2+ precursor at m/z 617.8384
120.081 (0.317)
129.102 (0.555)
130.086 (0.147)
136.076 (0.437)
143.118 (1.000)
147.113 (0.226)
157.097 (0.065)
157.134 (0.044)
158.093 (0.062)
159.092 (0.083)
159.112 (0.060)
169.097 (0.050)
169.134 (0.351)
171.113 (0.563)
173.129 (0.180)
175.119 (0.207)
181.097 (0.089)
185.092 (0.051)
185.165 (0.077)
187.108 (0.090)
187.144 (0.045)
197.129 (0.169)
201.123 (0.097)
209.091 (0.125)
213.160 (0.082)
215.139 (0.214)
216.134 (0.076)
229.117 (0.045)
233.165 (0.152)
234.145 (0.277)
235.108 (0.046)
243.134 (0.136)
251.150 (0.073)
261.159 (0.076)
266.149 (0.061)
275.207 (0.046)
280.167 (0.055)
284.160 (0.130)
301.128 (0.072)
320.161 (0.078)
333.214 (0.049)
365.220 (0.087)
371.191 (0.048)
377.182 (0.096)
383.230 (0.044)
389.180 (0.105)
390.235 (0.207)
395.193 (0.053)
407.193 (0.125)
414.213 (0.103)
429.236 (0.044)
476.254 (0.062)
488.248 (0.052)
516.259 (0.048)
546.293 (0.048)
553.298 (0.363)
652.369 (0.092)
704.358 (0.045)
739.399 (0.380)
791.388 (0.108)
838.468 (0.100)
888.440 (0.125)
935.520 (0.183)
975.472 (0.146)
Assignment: AVEPVSVYGVSK (confidence 99%)
Mods: none
Chemical formula: C56H91N13O18
Monoisotopic mass: 1233.6605 Da
Precursor mass error: +1.4 ppm
Matched intensity: 64%
Backbone bonds with an ion: 10 of 11
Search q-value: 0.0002
Protein: Capsular polysaccharide biosynthesis protein (TDE_0714, Q73PT2)
Protein positions: 282-293
Matched peaks:
120.081 (0.317) unknown
129.102 (0.555) y1-H2O
130.086 (0.147) y1-NH3
136.076 (0.437) immonium Y
143.118 (1.000) a2
147.113 (0.226) y1
157.097 (0.065) int(GV)
157.134 (0.044) unknown
158.093 (0.062) unknown
159.092 (0.083) unknown
159.112 (0.060) int(VS-CO)
169.097 (0.050) int(VS-H2O)
169.134 (0.351) int(PV-CO)
171.113 (0.563) b2
173.129 (0.180) unknown
175.119 (0.207) unknown
181.097 (0.089) unknown
185.092 (0.051) unknown
185.165 (0.077) unknown
187.108 (0.090) int(VS)
187.144 (0.045) unknown
197.129 (0.169) int(PV)
201.123 (0.097) int(VE-CO)
209.091 (0.125) unknown
213.160 (0.082) unknown
215.139 (0.214) unknown
216.134 (0.076) y2-H2O
229.117 (0.045) int(VE)
233.165 (0.152) unknown
234.145 (0.277) y2
235.108 (0.046) unknown
243.134 (0.136) unknown
251.150 (0.073) unknown
261.159 (0.076) unknown
266.149 (0.061) int(PVS-H2O)
275.207 (0.046) unknown
280.167 (0.055) unknown
284.160 (0.130) int(PVS)
301.128 (0.072) unknown
320.161 (0.078) int(VYG)
333.214 (0.049) y3
365.220 (0.087) unknown
371.191 (0.048) unknown
377.182 (0.096) unknown
383.230 (0.044) int(PVSV)
389.180 (0.105) unknown
390.235 (0.207) y4
395.193 (0.053) unknown
407.193 (0.125) int(SVYG)
414.213 (0.103) unknown
429.236 (0.044) unknown
476.254 (0.062) unknown
488.248 (0.052) unknown
516.259 (0.048) unknown
546.293 (0.048) int(PVSVY)
553.298 (0.363) y5
652.369 (0.092) y6
704.358 (0.045) unknown
739.399 (0.380) y7
791.388 (0.108) unknown
838.468 (0.100) y8
888.440 (0.125) unknown
935.520 (0.183) y9
975.472 (0.146) unknown
Apparently also in the isolation window: IFSPSSAEIER (2+, m/z 618.32): y1 175.119, b2 261.159, y6 704.358, y7 791.388, y8 888.440, y9 975.472

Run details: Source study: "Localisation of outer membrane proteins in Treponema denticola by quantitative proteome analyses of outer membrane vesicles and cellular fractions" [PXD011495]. Organism of origin: Treponema denticola ATCC 35405. The sample: strain: ATCC 35405. The digest was prepared with trypsin. For these measurements the instrument was Q Exactive.